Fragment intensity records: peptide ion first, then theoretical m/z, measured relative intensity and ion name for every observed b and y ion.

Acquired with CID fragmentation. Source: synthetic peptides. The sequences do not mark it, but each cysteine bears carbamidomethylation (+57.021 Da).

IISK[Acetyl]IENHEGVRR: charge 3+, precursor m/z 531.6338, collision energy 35
> (227.175 40) b2
> (434.231 10) y7++
> (498.752 40) y8++
> (555.294 60) y9++
> (640.347 40) y10++
> (683.863 999) y11++
> (740.405 100) y12++

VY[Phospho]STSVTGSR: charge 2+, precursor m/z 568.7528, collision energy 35
> (175.119 10) y1
> (262.151 30) y2
> (319.172 190) y3
> (343.105 579) b2
> (420.220 629) y4
> (430.137 170) b3
> (519.289 250) y5
> (531.185 80) b4
> (606.321 340) y6
> (618.217 30) b5
> (707.368 260) y7
> (717.286 70) b6
> (794.400 999) y8
> (818.333 30) b7
> (1037.430 140) y9

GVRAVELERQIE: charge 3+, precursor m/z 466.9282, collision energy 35
> (148.060 40) y1
> (261.145 10) y2
> (306.677 10) b6++
> (363.219 40) b7++
> (394.219 50) y6++
> (427.740 20) b8++
> (505.791 10) b9++
> (545.304 20) y4
> (569.820 90) b10++
> (612.346 40) b6
> (626.362 999) b11++
> (674.347 30) y5
> (787.431 10) y6

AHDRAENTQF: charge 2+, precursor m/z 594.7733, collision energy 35
> (209.103 30) b2
> (276.138 60) b5++
> (294.145 20) y2
> (395.193 30) y3
> (448.204 100) b8++
> (480.231 30) b4
> (490.725 60) y8++
> (509.235 50) y4
> (512.234 999) b9++
> (551.268 90) b5
> (559.255 130) y9++
> (680.311 80) b6
> (794.354 50) b7
> (865.416 40) y7
> (895.402 40) b8
> (980.443 50) y8
> (1023.460 30) b9

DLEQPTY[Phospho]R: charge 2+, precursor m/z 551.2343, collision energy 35
> (229.118 150) b2
> (308.628 60) y4++
> (358.161 250) b3
> (372.657 40) y5++
> (418.149 20) y2
> (437.179 290) y6++
> (486.219 300) b4
> (493.721 20) y7++
> (519.196 20) y3
> (616.249 999) y4
> (744.308 210) y5
> (873.350 60) y6
> (927.350 10) b7

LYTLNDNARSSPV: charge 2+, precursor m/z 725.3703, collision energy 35
> (215.139 220) y2
> (277.155 60) b2
> (302.171 20) y3
> (378.202 120) b3
> (389.203 30) y4
> (480.231 20) y9++
> (491.286 40) b4
> (531.272 30) b9++
> (536.773 50) y10++
> (545.304 190) y5
> (574.788 20) b10++
> (587.297 400) y11++
> (605.329 50) b5
> (616.341 90) y6
> (618.304 100) b11++
> (666.831 210) b12++
> (668.828 70) y12++
> (730.384 30) y7
> (834.399 20) b7
> (845.411 140) y8
> (905.436 50) b8
> (959.454 420) y9
> (1061.537 220) b9
> (1072.538 160) y10
> (1148.569 80) b10
> (1173.586 310) y11
> (1235.601 999) b11

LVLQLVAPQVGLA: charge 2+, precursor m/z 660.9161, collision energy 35
> (213.160 45) b2
> (260.160 45) y3
> (326.244 136) b3
> (359.229 23) y4
> (454.302 136) b4
> (487.287 136) y5
> (567.386 636) b5
> (584.340 999) y6
> (655.377 159) y7
> (666.455 409) b6
> (737.492 795) b7
> (754.446 114) y8
> (867.530 68) y9
> (962.603 91) b9
> (995.588 45) y10
> (1061.672 114) b10
> (1118.693 272) b11